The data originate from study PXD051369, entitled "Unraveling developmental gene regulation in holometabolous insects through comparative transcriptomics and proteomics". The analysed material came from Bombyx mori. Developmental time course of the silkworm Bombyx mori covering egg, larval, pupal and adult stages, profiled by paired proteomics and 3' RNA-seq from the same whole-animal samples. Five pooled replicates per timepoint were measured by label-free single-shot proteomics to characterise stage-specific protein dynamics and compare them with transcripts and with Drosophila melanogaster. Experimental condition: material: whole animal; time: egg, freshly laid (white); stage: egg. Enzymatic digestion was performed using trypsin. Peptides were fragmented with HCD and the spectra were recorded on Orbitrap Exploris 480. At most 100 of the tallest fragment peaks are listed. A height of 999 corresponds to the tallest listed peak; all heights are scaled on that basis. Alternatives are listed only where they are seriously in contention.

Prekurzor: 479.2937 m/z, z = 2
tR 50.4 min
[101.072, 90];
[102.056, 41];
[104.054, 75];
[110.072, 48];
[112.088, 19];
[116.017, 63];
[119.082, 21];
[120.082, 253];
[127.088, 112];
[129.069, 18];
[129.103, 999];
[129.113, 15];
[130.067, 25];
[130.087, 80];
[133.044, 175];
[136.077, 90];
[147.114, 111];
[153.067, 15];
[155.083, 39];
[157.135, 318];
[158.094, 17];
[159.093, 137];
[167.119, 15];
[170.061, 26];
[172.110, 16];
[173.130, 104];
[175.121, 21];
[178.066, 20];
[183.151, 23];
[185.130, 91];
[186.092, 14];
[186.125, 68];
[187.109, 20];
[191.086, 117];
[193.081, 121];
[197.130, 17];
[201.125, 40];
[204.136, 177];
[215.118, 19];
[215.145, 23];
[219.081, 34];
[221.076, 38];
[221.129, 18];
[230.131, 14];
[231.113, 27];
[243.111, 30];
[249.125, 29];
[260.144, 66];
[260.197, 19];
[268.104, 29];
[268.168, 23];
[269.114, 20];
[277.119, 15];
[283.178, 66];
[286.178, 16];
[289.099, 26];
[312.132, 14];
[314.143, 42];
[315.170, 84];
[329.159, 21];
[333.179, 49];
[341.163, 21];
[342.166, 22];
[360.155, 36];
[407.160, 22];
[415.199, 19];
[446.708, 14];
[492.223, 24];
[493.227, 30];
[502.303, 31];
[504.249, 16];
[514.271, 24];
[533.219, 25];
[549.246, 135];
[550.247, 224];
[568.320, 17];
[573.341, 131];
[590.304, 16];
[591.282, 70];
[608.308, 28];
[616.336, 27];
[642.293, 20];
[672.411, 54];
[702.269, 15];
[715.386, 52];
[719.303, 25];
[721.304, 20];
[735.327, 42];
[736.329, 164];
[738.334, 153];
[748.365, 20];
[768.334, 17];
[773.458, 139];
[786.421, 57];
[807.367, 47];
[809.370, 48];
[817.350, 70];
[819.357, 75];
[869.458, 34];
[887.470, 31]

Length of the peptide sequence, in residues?
9 amino acid residues.

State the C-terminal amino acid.
The residue is lysine (K).

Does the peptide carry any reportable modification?
The answer is no.

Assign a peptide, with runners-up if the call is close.
1. AITVANQIK (0.99)

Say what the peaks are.
129.10 y1-18, 157.14 a2, 773.46 y7, 573.34 y5, 147.11 y1, 185.13 b2, 101.07 immonium Q, 130.09 y1-17, 672.41 y6, 502.30 y4, 268.17 b3-18, 260.20 y2, 286.18 b3, 167.12 b2-18

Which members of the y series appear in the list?
y1, y2, y4, y5, y6 and y7.

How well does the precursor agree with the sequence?
Calculated m/z: 479.2900; error: +7.7 ppm.

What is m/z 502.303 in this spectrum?
The peak at m/z 502.303 is assigned to y4, which represents the last 4 residues (NQIK), charge 1+.